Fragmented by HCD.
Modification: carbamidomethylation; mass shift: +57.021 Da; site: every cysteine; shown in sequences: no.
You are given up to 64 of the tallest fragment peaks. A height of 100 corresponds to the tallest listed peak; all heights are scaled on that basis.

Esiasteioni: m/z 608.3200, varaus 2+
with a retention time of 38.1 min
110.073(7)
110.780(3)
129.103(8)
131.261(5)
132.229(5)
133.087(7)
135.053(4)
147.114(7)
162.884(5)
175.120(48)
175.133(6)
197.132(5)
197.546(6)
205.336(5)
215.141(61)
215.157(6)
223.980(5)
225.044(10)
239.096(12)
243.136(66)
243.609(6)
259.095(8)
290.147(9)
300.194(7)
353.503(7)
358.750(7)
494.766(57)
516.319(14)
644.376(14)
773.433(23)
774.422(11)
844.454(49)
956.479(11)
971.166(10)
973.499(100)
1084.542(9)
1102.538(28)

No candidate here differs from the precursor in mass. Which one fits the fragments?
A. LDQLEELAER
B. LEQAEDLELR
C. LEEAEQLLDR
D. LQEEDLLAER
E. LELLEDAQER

C
Matches among the b and y ions: 2 for A, 4 for B, 8 for C, 2 for D and 4 for E.

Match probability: 99%
Peak assignments:
y1	175.120
a2	215.141
b2	243.136
EE internal	259.095
y2	290.147
y4	516.319
y5	644.376
y7	844.454
y8-NH3	956.479
y8	973.499
y9-H2O	1084.542
y9	1102.538